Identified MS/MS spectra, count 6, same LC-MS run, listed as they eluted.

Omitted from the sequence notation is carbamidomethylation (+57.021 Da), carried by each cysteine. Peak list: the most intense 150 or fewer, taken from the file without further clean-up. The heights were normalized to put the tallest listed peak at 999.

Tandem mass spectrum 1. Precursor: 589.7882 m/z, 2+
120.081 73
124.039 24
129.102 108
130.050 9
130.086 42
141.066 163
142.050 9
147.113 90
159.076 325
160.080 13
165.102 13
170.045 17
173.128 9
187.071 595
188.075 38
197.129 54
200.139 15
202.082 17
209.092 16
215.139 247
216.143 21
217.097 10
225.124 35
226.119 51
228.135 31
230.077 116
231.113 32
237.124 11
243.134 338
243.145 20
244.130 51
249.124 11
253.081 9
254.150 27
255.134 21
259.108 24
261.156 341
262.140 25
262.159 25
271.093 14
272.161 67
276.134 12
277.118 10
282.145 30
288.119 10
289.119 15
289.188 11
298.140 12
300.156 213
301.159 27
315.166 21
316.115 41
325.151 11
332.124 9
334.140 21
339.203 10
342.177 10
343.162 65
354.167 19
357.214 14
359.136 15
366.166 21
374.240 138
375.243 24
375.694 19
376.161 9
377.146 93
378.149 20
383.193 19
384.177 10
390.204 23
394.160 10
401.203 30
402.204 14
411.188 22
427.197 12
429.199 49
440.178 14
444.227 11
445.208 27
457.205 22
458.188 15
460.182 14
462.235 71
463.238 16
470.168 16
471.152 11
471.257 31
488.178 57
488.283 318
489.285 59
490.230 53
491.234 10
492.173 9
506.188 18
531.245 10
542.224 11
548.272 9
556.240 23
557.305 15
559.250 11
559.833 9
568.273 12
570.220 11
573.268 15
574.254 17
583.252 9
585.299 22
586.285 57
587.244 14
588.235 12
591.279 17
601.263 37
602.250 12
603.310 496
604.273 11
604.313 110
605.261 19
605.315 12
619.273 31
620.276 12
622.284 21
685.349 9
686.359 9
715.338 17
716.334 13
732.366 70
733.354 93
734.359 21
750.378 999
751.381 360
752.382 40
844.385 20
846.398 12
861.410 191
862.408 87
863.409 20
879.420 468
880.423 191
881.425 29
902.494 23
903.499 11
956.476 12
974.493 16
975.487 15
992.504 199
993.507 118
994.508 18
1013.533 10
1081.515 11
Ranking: {"GELEFN[Deamidated]NINK": 0.95}
Modifications: deamidation on N6 | Mass error: +0.3 ppm | Protein match: Trimeric autotransporter adhesin (Fjoh_2050, A5FI90) | Organism: Flavobacterium johnsoniae | Observed mass: 1177.562 Da
Identified fragments: 120.08 = imm(F), 129.10 = y1-H2O, 130.09 = y1-NH3, 147.11 = y1, 159.08 = a2, 160.08 = a2 iso1, 187.07 = b2, 188.08 = b2 iso1, 200.14 = int(NI-CO), 202.08 = int(N[Deamidated]N-CO), 215.14 = int(EL-CO), 216.14 = int(EL-CO) iso1, 225.12 = int(EL-H2O), 228.14 = int(NI), 230.08 = int(N[Deamidated]N), 243.13 = int(EL), 243.15 = y2-H2O, 244.13 = y2-NH3, 249.12 = int(EF-CO), 259.11 = int(EF-H2O), 261.16 = y2, 262.16 = y2 iso1, 272.16 = a3, 277.12 = int(EF), 282.15 = b3-H2O, 300.16 = b3, 301.16 = b3 iso1, 342.18 = int(NIN), 343.16 = int(N[Deamidated]NI), 357.21 = y3-NH3, 374.24 = y3, 375.24 = y3 iso1, 375.69 = y6^2, 377.15 = int(FN[Deamidated]N), 378.15 = int(FN[Deamidated]N) iso1, 390.20 = int(LEF), 401.20 = a4, 402.20 = a4 iso1, 411.19 = b4-H2O, 429.20 = b4, 457.21 = int(N[Deamidated]NIN), 471.26 = y4-NH3, 488.28 = y4, 489.29 = y4 iso1, 490.23 = int(FN[Deamidated]NI), 491.23 = int(FN[Deamidated]NI) iso1, 506.19 = int(EFN[Deamidated]N), 586.29 = y5-NH3, 603.31 = y5, 604.31 = y5 iso1, 605.32 = y5 iso2, 733.35 = y6-NH3, 734.36 = y6-NH3 iso1, 750.38 = y6, 751.38 = y6 iso1, 752.38 = y6 iso2, 861.41 = y7-H2O, 862.41 = y7-H2O iso1, 863.41 = y7-H2O iso2, 879.42 = y7, 880.42 = y7 iso1, 881.43 = y7 iso2, 974.49 = y8-H2O, 975.49 = y8-H2O iso1, 992.50 = y8, 993.51 = y8 iso1, 994.51 = y8 iso2

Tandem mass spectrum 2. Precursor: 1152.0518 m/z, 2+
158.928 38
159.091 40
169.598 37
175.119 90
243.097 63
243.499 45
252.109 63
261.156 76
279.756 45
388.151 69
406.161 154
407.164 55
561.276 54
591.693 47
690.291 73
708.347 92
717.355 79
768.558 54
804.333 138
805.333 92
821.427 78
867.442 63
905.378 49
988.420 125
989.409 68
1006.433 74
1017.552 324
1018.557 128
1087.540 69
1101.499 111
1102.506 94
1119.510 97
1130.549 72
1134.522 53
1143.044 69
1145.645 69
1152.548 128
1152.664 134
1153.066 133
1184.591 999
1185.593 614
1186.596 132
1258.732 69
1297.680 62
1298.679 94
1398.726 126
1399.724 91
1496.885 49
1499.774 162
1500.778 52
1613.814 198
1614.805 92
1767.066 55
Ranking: {"[Delta:H(2)C(2)]-ESYFHNTTIPQIEAVQEDR": 0.90}
Modifications: an acetaldehyde adduct on the N-terminus | Mass error: +1.1 ppm | Protein match: Uncharacterized protein (Fjoh_2059, A5FI83) | Organism: Flavobacterium johnsoniae | Observed mass: 2302.089 Da
Identified fragments: 175.12 = y1, 243.10 = b2, 252.11 = int(HN), 388.15 = b3-H2O, 406.16 = b3, 407.16 = b3 iso1, 690.29 = b5, 717.36 = y6, 804.33 = b6, 805.33 = b6 iso1, 905.38 = b7, 988.42 = b8-H2O, 989.41 = b8-NH3, 1006.43 = b8, 1087.54 = y9, 1101.50 = b9-H2O, 1102.51 = b9-H2O iso1, 1119.51 = b9, 1143.04 = prec-H2O^2, 1184.59 = y10, 1185.59 = y10 iso1, 1186.60 = y10 iso2, 1297.68 = y11, 1298.68 = y11 iso1, 1398.73 = y12, 1399.72 = y12 iso1, 1499.77 = y13, 1500.78 = y13 iso1, 1613.81 = y14, 1614.81 = y14 iso1

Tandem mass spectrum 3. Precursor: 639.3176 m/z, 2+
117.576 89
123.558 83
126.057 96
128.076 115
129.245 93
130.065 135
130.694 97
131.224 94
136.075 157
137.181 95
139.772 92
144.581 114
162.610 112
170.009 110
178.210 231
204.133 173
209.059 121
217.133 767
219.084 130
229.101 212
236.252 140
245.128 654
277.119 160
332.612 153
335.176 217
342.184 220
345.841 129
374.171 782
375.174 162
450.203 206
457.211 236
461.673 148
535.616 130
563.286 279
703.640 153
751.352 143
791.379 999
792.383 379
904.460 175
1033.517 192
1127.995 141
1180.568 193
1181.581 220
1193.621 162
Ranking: {"PFELPMIDMGK": 0.99}
Modifications: none | Mass error: +0.8 ppm | Protein match: Uncharacterized protein (Fjoh_2068, A5FI74) | Organism: Flavobacterium johnsoniae | Observed mass: 1276.621 Da
Identified fragments: 204.13 = y2, 217.13 = a2, 229.10 = int(PM), 245.13 = b2, 277.12 = int(FE), 335.18 = y3, 342.18 = int(LPM), 374.17 = b3, 375.17 = b3 iso1, 450.20 = y4, 457.21 = int(PMID), 563.29 = y5, 791.38 = y7, 792.38 = y7 iso1, 904.46 = y8, 1033.52 = y9, 1180.57 = y10, 1181.58 = y10 iso1

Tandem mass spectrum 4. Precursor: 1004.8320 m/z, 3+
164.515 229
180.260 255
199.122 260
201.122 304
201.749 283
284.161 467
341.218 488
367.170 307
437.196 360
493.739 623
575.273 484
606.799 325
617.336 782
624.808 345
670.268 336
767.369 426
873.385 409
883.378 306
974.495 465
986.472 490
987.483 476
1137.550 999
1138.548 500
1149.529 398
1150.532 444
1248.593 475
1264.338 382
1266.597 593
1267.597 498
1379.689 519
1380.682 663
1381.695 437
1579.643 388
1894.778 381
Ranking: {"HSHPGEEVIYVLDGVLEYEVEGQSAVR isolated at M+1": 0.90}
Modifications: none | Protein match: Cupin 2, conserved barrel domain protein (Fjoh_3737, A5FDH3) | Organism: Flavobacterium johnsoniae | Observed mass: 3011.474 Da (M+1 peak)
Identified fragments: 437.20 = b8^2, 493.74 = b9^2, 575.27 = b10^2, 617.34 = y6, 624.81 = b11^2, 767.37 = b14^2, 873.39 = b8, 974.50 = y9, 986.47 = b9, 987.48 = b9 iso1, 1137.55 = y10, 1138.55 = y10 iso1, 1149.53 = b10, 1150.53 = b10 iso1, 1248.59 = b11, 1266.60 = y11, 1267.60 = y11 iso1, 1379.69 = y12, 1380.68 = y12 iso1, 1381.70 = y12 iso2

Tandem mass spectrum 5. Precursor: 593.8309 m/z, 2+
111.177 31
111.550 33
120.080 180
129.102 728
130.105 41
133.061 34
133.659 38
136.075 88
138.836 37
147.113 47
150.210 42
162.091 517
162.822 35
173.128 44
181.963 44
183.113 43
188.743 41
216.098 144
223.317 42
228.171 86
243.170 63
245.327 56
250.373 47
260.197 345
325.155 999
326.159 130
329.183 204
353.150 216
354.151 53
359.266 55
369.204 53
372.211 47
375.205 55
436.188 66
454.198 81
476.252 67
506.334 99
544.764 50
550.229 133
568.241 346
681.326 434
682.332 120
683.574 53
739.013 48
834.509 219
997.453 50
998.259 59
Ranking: {"[Delta:H(2)C(2)]-YYTNIFVKI": 0.90}
Modifications: an acetaldehyde adduct on the N-terminus | Mass error: +3.2 ppm | Protein match: Allergen V5/Tpx-1 family protein (Fjoh_4541, A5FB75) | Organism: Flavobacterium johnsoniae | Observed mass: 1185.647 Da
Identified fragments: 120.08 = imm(F), 136.08 = imm(Y), 162.09 = a1, 216.10 = int(TN), 228.17 = int(VK), 243.17 = y2-NH3, 260.20 = y2, 325.16 = a2, 326.16 = a2 iso1, 329.18 = int(TNI), 353.15 = b2, 354.15 = b2 iso1, 359.27 = y3, 375.21 = int(NIF), 436.19 = b3-H2O, 454.20 = b3, 476.25 = int(TNIF), 506.33 = y4, 550.23 = b4-H2O, 568.24 = b4, 681.33 = b5, 682.33 = b5 iso1, 834.51 = y7

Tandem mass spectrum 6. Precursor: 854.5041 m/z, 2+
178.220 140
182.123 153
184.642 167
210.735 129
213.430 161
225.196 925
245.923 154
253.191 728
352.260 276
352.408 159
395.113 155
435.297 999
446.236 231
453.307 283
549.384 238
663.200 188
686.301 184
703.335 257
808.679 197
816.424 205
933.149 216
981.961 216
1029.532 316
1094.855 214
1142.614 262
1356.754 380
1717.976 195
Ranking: {"[Delta:H(2)C(2)]-IIVTLLNVLEQNNAK": 0.85}
Modifications: an acetaldehyde adduct on the N-terminus | Mass error: +0.3 ppm | Protein match: acetyl-CoA C-acetyltransferase (Fjoh_4612, A5FB08) | Organism: Flavobacterium johnsoniae | Observed mass: 1706.994 Da
Identified fragments: 225.20 = a2, 253.19 = b2, 352.26 = b3, 435.30 = b4-H2O, 446.24 = y4, 453.31 = b4, 703.34 = y6, 816.42 = y7, 1029.53 = y9, 1142.61 = y10, 1356.75 = y12

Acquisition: Sample from Flavobacterium johnsoniae UW101. The sample: strain: UW101; extract: SDS-PAGE gel bands, trypsin digest. The protease here was trypsin. Instrument for these spectra: Orbitrap Fusion Lumos.